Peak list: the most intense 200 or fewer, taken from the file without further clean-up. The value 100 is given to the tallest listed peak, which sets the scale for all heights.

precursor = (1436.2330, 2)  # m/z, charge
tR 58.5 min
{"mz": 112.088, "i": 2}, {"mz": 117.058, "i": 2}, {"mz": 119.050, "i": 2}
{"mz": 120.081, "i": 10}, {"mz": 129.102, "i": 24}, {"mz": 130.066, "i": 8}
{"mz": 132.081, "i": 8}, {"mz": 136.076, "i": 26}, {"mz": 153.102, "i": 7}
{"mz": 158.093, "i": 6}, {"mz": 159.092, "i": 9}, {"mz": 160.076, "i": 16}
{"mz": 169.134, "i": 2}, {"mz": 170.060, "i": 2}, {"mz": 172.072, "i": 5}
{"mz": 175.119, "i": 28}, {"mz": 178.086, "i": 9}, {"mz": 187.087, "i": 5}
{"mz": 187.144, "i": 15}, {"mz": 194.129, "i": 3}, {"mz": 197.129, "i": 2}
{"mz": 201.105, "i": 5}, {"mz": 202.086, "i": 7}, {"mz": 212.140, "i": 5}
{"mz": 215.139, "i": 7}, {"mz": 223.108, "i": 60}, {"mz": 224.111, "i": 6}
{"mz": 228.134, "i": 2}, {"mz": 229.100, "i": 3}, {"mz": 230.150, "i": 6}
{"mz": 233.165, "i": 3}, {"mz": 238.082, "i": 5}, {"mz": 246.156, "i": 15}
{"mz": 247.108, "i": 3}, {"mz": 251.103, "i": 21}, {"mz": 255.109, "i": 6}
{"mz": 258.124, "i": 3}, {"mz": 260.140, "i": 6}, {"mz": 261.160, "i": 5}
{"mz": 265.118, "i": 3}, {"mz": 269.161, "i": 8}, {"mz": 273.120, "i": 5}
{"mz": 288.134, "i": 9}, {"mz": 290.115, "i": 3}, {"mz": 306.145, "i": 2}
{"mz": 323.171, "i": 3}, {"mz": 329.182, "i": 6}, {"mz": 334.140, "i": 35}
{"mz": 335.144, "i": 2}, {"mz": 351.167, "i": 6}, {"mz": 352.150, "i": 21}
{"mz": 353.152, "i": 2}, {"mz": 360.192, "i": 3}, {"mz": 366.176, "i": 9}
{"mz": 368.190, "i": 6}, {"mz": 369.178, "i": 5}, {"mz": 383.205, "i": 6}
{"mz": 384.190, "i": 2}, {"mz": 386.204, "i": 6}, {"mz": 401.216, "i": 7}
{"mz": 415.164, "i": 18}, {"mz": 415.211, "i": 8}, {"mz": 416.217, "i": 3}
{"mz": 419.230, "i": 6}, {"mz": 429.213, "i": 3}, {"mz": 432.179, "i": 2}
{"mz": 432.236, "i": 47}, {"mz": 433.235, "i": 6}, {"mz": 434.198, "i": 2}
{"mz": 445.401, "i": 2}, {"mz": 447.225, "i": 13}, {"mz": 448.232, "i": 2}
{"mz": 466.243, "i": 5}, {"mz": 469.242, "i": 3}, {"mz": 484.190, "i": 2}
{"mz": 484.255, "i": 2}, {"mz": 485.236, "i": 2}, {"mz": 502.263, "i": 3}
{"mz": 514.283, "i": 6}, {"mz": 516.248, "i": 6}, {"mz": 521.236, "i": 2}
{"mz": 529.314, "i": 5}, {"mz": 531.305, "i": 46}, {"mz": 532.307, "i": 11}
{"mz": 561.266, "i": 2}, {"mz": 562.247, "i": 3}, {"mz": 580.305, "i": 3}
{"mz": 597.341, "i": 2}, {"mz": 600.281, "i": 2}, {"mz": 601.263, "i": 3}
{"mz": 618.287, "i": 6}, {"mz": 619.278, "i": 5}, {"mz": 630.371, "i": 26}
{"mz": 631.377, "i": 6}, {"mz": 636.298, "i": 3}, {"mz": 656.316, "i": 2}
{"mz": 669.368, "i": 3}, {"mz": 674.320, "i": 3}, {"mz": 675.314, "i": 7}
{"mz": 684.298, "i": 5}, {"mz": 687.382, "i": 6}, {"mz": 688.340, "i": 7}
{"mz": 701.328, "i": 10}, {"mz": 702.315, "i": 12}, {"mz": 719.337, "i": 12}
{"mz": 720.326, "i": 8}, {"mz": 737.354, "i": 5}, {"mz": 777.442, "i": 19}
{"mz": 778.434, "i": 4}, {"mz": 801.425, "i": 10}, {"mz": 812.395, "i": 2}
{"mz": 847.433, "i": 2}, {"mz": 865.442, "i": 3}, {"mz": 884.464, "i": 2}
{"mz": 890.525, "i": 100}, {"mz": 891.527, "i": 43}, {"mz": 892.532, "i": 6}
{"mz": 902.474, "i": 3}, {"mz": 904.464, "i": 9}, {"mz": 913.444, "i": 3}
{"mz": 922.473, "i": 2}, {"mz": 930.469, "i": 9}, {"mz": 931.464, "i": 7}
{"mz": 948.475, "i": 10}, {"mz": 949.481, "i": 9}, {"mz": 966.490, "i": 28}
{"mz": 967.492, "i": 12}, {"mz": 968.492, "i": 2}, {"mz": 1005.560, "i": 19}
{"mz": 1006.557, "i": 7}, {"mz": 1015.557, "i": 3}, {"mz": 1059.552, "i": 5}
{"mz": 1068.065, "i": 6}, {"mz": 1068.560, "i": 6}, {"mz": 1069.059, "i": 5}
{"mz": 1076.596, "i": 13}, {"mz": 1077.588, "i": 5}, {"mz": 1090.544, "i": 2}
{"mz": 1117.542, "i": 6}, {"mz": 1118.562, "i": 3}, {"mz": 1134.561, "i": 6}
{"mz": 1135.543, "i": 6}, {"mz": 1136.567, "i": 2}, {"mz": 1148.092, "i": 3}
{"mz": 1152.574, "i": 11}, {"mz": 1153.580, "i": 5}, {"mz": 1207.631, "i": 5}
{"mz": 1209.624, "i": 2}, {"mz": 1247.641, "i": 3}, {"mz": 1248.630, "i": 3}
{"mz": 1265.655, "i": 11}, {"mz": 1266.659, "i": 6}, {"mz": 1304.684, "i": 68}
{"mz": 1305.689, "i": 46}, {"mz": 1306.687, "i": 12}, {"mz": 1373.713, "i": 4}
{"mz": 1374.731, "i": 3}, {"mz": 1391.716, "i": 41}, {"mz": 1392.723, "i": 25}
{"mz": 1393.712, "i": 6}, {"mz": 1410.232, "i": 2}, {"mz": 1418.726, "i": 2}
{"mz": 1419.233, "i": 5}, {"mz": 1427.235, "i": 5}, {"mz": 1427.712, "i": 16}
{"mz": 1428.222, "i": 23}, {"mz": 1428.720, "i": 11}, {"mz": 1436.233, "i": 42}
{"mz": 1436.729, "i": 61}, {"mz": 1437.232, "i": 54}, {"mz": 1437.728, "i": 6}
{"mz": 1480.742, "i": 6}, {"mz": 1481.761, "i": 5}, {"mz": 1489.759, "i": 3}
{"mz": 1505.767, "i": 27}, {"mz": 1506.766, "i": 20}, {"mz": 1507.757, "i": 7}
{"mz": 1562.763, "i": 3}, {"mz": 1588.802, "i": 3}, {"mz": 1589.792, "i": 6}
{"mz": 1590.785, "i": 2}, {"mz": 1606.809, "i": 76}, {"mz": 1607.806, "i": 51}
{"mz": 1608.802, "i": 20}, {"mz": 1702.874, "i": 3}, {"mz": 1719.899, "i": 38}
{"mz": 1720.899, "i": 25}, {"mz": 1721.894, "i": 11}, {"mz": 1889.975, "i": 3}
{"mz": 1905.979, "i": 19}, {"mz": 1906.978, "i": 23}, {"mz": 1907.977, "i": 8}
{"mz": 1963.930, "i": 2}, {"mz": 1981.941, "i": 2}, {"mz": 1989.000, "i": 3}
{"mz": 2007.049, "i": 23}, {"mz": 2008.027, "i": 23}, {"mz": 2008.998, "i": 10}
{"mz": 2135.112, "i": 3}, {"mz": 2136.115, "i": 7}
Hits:
1. SYTLNGTKTWITNSPMADLFVVWAR [near certain, 99%]
PTMs: none
Elemental formula: C132H199N33O37S
Theoretical neutral mass: 2870.4425 Da
Precursor error: +3.1 ppm
Bond coverage: 21 of 24
Source protein: Glutaryl-CoA dehydrogenase, mitochondrial (GCDH, Q92947)
Residues: 203-227
Measured neutral mass: 2870.451 Da
Fragment ions:
y1 175.119
y2 246.156
y3 432.236
y4 531.305
y5 630.371
y6 777.442
y7 890.525
y8 1005.560
y9 1076.596
y10 1207.631
y11 1304.684
y12 1391.716
y13 1505.767
y14 1606.809
y15 1719.899
y16 1905.979
y18 2135.112
y18^2 1068.065
b2 251.103
b3 352.150
b6 636.298
b7 737.354
b8 865.442
b9 966.490
b10 1152.574
b11 1265.655
b13 1480.742
b18 1981.941
y1-NH3 158.093
y3-NH3 415.211
y4-NH3 514.283
y9-NH3 1059.552
y12-H2O 1373.713
y14-H2O 1588.802
y14-NH3 1589.792
y15-NH3 1702.874
y17-H2O 1989.000
b3-H2O 334.140
b4-H2O 447.225
b5-H2O 561.266
b5-NH3 562.247
b6-H2O 618.287
b6-NH3 619.278
b7-H2O 719.337
b7-NH3 720.326
b8-H2O 847.433
b9-H2O 948.475
b10-H2O 1134.561
b10-NH3 1135.543
b11-H2O 1247.641
b11-NH3 1248.630
b18-H2O 1963.930
a2 223.108
parent-H2O^2 1427.235
parent-NH3^2 1427.712
parent^2 1436.233
internal NG 172.072
internal TL-CO 187.144
internal TL-H2O 197.129
internal PM-CO 201.105
internal TK-H2O 212.140
internal TL 215.139
internal LN 228.134
internal PM 229.100
internal TK 230.150
internal LF-CO 233.165
internal YT-H2O 247.108
internal NGT-H2O 255.109
internal WA 258.124
internal TW-CO 260.140
internal LF 261.160
internal YT 265.118
internal NGT 273.120
internal TW 288.134
internal TLN 329.182
internal TWI-H2O 383.205
internal TLNG 386.204
internal TWI 401.216
internal PMAD 415.164
internal ITNS 416.217
internal KTWI 529.314
internal PMADLF 675.314
Imm-R-NH3 112.088
Imm-F 120.081
Imm-Y 136.076
Imm-W 159.092
a2 13C 224.111
b3-H2O 13C 335.144
b3 13C 353.152
y3 13C 433.235
b4-H2O 13C 448.232
y4 13C 532.307
y5 13C 631.377
y7 13C 891.527
y7 13C2 892.532
b9-H2O 13C 949.481
b9 13C 967.492
b9 13C2 968.492
y8 13C 1006.557
y18^2 13C 1068.560
y18^2 13C2 1069.059
b10 13C 1153.580
b11 13C 1266.659
y11 13C 1305.689
y11 13C2 1306.687
y12 13C 1392.723
parent-NH3^2 13C 1428.222
parent-NH3^2 13C2 1428.720
parent^2 13C 1436.729
parent^2 13C2 1437.232
parent^2 13C3 1437.728
y13 13C 1506.766
y13 13C2 1507.757
y14-NH3 13C 1590.785
y14 13C 1607.806
y14 13C2 1608.802
y15 13C 1720.899
y15 13C2 1721.894
y16 13C 1906.978
y16 13C2 1907.977

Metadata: Derived from Homo sapiens. Enzymatic digestion was performed using trypsin. MS2 fragmentation method: HCD.